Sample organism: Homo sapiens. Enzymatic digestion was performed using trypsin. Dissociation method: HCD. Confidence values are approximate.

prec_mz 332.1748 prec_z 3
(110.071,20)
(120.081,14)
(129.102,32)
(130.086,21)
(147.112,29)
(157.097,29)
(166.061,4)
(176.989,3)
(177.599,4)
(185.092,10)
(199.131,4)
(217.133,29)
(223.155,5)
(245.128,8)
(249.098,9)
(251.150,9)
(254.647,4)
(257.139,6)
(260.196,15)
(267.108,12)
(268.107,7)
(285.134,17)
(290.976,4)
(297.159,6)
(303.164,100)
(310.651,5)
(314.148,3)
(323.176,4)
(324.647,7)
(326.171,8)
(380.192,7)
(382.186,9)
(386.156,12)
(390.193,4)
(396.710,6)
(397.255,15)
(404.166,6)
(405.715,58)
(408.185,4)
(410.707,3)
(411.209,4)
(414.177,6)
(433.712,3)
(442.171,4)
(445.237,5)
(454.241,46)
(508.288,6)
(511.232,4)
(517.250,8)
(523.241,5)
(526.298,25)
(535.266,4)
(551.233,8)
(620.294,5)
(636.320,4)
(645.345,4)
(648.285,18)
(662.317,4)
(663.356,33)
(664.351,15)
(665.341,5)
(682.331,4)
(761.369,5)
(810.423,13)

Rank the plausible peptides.
SPFHEHIK - 99%

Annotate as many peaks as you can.
303.16: y7+++ | 405.72: y6++ | 454.24: y7++ | 663.36: y5+ | 129.10: y1-H2O+ | 157.10: a2+ | 147.11: y1+ | 217.13: internal PF-CO | 526.30: y4+ | 130.09: y1-NH3+ | 110.07: immonium H | 648.29: internal PFHEH | 285.13: internal FH | 260.20: y2+ | 397.26: y3+ | 120.08: immonium F | 810.42: y6+ | 386.16: internal HEH-H2O | 267.11: internal HE | 185.09: b2+ | 251.15: internal HI | 249.10: internal HE-H2O | 382.19: internal PFH | 517.25: internal HEHI | 326.17: p-H2O+++ | 551.23: internal FHEH | 245.13: internal PF | 380.19: internal EHI | 414.18: internal FHE | 396.71: y6-H2O++ | 508.29: y4-H2O+ | 257.14: internal FH-CO | 404.17: internal HEH | 223.16: internal HI-CO | 761.37: internal PFHEHI | 445.24: y7-H2O++ | 645.35: y5-H2O+ | 511.23: internal PFHE | 254.65: y4-H2O++ | 199.13: y3++ | 323.18: y5-H2O++ | 314.15: b3-H2O+